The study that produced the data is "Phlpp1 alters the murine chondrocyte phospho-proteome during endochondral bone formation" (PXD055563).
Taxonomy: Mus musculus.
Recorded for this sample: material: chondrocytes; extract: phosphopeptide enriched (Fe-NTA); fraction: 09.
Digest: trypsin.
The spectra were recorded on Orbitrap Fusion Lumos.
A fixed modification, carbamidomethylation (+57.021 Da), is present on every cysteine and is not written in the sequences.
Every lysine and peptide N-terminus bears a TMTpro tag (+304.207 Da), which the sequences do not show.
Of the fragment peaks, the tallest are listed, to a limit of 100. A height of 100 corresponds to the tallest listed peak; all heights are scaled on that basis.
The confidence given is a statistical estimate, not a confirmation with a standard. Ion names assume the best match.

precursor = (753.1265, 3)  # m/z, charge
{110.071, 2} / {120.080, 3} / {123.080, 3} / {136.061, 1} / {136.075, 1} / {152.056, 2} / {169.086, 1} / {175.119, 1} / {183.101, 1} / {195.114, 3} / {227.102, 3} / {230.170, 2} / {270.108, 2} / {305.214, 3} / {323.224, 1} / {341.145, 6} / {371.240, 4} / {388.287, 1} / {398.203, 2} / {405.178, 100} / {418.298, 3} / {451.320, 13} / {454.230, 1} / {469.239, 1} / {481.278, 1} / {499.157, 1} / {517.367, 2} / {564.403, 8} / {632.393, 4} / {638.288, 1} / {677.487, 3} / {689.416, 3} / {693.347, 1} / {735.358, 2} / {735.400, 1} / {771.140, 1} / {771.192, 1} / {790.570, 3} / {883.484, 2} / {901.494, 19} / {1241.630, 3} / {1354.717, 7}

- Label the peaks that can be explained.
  {"int(DGP)": 270.108, "cleaved tag": 305.214, "int(PEN)": 341.145, "b1": 418.298, "y1": 451.320, "int(PENI)": 454.230, "b2": 517.367, "y2": 564.403, "b3": 632.393, "y3": 677.487, "b4": 689.416, "y4": 790.570, "b6-H2O": 883.484, "b6": 901.494, "b9": 1241.630, "b10": 1354.717}

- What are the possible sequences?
  1. IVDGPDPENIILILK, very high

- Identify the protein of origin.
  DnaJ heat shock protein family (Hsp40) member C13 (Dnajc13, D4AFX7), residues 1365 to 1379.

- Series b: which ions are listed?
  b1, b2, b3, b4, b6, b9 and b10.

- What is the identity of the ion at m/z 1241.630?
  m/z 1241.630 corresponds to b9, i.e. the first 9 residues (IVDGPDPEN), charge 1+.